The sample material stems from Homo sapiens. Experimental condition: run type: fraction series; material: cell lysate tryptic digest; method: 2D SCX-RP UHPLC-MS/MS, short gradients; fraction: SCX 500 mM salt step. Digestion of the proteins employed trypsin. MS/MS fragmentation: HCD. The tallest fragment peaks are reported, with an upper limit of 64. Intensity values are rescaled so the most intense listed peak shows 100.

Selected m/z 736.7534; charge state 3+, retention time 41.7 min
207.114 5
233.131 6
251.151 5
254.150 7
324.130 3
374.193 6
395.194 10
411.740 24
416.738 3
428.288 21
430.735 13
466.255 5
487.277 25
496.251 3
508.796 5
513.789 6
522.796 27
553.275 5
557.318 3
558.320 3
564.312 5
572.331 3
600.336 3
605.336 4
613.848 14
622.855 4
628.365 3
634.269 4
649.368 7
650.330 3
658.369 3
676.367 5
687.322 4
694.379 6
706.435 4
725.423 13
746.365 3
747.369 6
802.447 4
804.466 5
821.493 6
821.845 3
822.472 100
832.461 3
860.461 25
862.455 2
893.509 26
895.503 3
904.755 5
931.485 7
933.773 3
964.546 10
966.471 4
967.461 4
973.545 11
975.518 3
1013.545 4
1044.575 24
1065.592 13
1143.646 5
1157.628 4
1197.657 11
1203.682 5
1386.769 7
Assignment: SLHSAGPPLLAVTAAPPAQ[Deamidated]PLAK
Est. probability: 0.99
Other possibilities: none
Formula: C101H166N26O29
Theoretical neutral mass: 2207.2314 Da
Explained intensity: 73%
Species: Homo sapiens
Neutral mass: 2207.238 Da
Assignments: 251.151 -> int(LH) | 374.193 -> b8 2+ | 395.194 -> int(PPAQ[Deamidated]) | 411.740 -> y8 2+ | 428.288 -> y4 | 430.735 -> b9 2+ | 487.277 -> b10 2+ | 496.251 -> b5 | 513.789 -> b11-H2O 2+ | 522.796 -> b11 2+ | 553.275 -> b6 | 572.331 -> b12 2+ | 613.848 -> b13-H2O 2+ | 622.855 -> b13 2+ | 628.365 -> y6 | 649.368 -> b14-H2O 2+ | 650.330 -> b7 | 658.369 -> b14 2+ | 725.423 -> y7 | 747.369 -> b8 | 822.472 -> y8 | 860.461 -> b9 | 893.509 -> y9 | 964.546 -> y10 | 973.545 -> b10 | 1044.575 -> b11 | 1065.592 -> y11 | 1143.646 -> b12 | 1386.769 -> b15